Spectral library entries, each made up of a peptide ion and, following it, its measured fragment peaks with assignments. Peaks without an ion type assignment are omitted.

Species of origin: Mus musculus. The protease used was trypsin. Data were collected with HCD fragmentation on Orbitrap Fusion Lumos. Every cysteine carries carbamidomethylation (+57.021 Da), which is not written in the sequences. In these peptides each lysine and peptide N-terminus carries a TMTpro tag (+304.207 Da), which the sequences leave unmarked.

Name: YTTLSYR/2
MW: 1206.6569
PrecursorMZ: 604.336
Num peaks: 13
136.076 56 Y immonium
158.092 27 y1-NH3
175.119 100 y1
305.214 90 tag ion
321.155 27 y2-NH3
468.277 25 b1
569.323 15 b2
652.362 23 b3-H2O
670.373 45 b3
740.392 26 y6
783.460 35 b4
852.476 26 b5-H2O
870.486 39 b5
How sure: 99%

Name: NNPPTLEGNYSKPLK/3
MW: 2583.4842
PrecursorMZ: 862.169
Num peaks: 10
305.214 50 tag ion
419.256 36 b1
451.321 95 y1
505.304 28 a2
533.300 100 b2
630.355 18 b3
661.457 80 y3
757.962 17 y8(2+)
941.538 16 b6
1026.601 43 y13(2+)
How sure: 99%

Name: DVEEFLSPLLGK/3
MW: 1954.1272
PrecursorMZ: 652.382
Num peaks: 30
102.055 4 E immonium
120.081 41 F immonium
157.097 5 internal-SP-CO
183.149 32 internal-PL-CO
185.092 6 internal-SP
201.123 4 internal-LS
211.144 24 internal-PL
298.176 8 internal-LSP
305.214 7 tag ion
324.229 4 internal-PLL
411.262 3 internal-LSPL
416.287 10 y5(2+)
420.241 13 b1
451.320 20 y1
508.342 100 y2
519.310 13 b2
621.426 56 y3
648.352 22 b3
734.512 11 y4
749.396 3 a4
777.395 80 b4
831.561 24 y5
896.469 7 a5
906.450 4 b5-H2O
918.597 6 y6
919.595 6 y6 13C
924.465 58 b5
1037.548 17 b6
1106.567 20 b7-H2O
1124.577 15 b7
How sure: 99%